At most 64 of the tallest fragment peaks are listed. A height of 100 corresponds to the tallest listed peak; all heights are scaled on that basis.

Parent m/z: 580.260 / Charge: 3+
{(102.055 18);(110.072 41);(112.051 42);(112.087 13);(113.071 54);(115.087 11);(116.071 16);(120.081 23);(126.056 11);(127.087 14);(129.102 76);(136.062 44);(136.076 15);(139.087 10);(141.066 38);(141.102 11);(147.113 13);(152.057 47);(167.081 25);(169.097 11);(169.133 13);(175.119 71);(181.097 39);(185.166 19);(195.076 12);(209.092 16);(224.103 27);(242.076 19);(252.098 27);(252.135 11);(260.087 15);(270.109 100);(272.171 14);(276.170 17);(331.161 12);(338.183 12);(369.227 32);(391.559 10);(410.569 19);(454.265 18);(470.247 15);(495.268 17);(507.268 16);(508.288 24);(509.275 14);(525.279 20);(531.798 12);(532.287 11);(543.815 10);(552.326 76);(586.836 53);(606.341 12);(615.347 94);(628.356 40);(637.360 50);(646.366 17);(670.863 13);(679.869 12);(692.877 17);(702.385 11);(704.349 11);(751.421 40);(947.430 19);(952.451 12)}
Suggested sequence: S(+79.97)AETS(+79.97)PVRPALGHTR, 99%
Modifications: phosphorylation on S1 and phosphorylation on S5 | Formula: C66H113N23O28P2 | Matched intensity: 31% | Backbone bonds with an ion: 6 of 14 | Stretches of unproven order: S1-S5, P6-V7, P9-L11, G12-H13
Explained peaks: 102.055 = immonium E; 110.072 = immonium H; 112.087 = immonium R-NH3; 141.066 = b2-H3PO4; 175.119 = y1; 270.109 = b3-H3PO4; 276.170 = y2; 454.265 = y8++; 470.247 = y4; 543.815 = y10-NH3++; 552.326 = y10++; 586.836 = y11-H3PO4++; 751.421 = y7

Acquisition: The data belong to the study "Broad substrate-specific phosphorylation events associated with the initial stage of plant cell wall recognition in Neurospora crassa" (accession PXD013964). Sample from Neurospora crassa. Conditions of this sample: strain: FGSC 2489; genotype: wild type; medium: Vogel's salts, pre-grown on 2% sucrose; treatment: no carbon; time: 1 hour; extract: IMAC phosphopeptide enrichment. Instrument of acquisition: Q Exactive.